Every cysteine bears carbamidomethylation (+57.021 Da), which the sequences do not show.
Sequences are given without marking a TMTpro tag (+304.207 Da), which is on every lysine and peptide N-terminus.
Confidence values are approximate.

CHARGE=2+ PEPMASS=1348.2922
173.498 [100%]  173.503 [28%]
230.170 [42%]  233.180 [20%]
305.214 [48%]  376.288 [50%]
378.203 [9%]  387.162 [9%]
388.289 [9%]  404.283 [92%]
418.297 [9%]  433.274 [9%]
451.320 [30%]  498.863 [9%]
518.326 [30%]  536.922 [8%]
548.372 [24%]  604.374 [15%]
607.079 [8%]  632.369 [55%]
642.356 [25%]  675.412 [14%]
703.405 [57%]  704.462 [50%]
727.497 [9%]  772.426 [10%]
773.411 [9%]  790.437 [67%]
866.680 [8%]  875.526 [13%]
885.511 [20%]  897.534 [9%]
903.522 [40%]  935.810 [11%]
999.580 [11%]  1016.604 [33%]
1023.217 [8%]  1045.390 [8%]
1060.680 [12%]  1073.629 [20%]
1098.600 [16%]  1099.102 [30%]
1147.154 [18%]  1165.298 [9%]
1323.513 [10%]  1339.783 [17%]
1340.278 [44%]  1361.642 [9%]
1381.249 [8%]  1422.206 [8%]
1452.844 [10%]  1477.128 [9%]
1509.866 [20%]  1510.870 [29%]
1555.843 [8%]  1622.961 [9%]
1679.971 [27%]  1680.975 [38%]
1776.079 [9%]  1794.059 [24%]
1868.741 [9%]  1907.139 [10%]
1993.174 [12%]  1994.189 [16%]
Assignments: 451.320 y1 +K; 704.462 y4 +PGV; 1060.680 y7 +SLR; 1452.844 y10 +YTQ; 1509.866 y11 +G; 1622.961 y12 +L; 1679.971 y13 +G; 1993.174 y16 +SLI; 404.283 b1 +V; 518.326 b2 +N; 632.369 b3 +N; 703.405 b4 +A; 790.437 b5 +S; 903.522 b6 +L; 1016.604 b7 +I; 1073.629 b8 +G; 772.426 b5-18; 773.411 b5-17; 885.511 b6-18; 999.580 b7-17; 376.288 a1; 604.374 a3; 675.412 a4; 875.526 a6; 1339.783 p-17(2+); 387.162 internal NNAS; 305.214 tag ion; 1340.278 p-17(2+) isotope; 1510.870 y11 isotope; 1680.975 y13 isotope; 1994.189 y16 isotope
Best match: VNNASLIGLGYTQSLRPGVK (almost certain)
Calculated monoisotopic mass: 2694.5678 Da | Precursor error: +0.8 ppm | Share of listed intensity explained: 63% | Bond coverage: 13 of 19 | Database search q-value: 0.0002 | Protein: Non-selective voltage-gated ion channel VDAC3 (Vdac3, Q9R1Z0)

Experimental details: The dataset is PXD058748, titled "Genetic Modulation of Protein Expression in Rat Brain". Species sampled: Rattus norvegicus. Digestion of the proteins employed trypsin. Precursors were fragmented using HCD; instrument: Orbitrap Fusion.